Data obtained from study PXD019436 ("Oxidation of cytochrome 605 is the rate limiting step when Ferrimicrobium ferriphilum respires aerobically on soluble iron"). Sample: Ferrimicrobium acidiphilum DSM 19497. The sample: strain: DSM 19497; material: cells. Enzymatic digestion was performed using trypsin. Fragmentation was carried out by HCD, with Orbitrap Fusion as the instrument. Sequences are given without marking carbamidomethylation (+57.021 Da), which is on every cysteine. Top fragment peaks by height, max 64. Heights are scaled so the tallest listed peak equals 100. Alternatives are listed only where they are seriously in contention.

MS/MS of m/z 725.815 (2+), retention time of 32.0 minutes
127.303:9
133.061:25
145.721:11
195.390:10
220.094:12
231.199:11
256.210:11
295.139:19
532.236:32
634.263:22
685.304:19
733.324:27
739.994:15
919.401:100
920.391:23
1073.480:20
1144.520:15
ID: SFHFDVADPGASSN, probability 99%
PTMs: none; Bond coverage: 7 of 13; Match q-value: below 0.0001; From protein: 3-oxoacyl-[acyl-carrier-protein] reductase FabG (fabG4, A0A0D8FQT8); Location: 61-74; Neutral mass: 1449.615 Da; Cleavage: one end was not made by the enzyme
Annotation: 133.06: y1+, 220.09: y2+, 532.24: y6+, 634.26: b5+, 733.32: b6+, 919.40: b8+, 1073.48: b10+, 1144.52: b11+